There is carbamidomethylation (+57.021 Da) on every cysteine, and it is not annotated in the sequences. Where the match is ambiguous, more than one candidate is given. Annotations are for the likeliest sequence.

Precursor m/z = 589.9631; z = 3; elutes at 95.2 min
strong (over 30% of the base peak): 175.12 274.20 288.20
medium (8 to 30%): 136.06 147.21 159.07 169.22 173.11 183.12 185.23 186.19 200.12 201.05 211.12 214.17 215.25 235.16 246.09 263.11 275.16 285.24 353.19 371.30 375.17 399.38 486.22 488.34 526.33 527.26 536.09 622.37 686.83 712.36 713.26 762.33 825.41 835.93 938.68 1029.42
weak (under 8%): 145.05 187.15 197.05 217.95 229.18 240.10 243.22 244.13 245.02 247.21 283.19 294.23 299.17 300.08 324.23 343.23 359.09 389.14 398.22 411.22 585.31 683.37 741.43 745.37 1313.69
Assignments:
  175.12 y1
  274.20 y2
  159.07 immonium W
  246.09 b3
  712.36 y5
  526.33 y4
  825.41 y6
  371.30 y3-H2O
  762.33 y12^2
  389.14 y3
  145.05 b2
  343.23 b4
Assignment: SGTPLCDVILWHDVR - near certain
Modifications: only the fixed ones | Mass error: -5.6 ppm | Bond coverage: 9 of 14 | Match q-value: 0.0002 | Neutral mass: 1766.867 Da | Order not fixed by the main ion series: S1-G2, L5-I9

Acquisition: Source organism: Prymnesium parvum. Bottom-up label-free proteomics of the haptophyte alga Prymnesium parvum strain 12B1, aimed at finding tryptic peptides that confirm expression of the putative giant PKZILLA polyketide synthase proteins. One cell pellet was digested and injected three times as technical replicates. Conditions of this sample: strain: 12B1; material: lyophilized cell pellet; extract: tryptic peptides (urea/SDS lysate). Cleaved with trypsin. MS/MS on Orbitrap Fusion, fragmentation by HCD. Fragment m/z values are accurate only to about 0.5.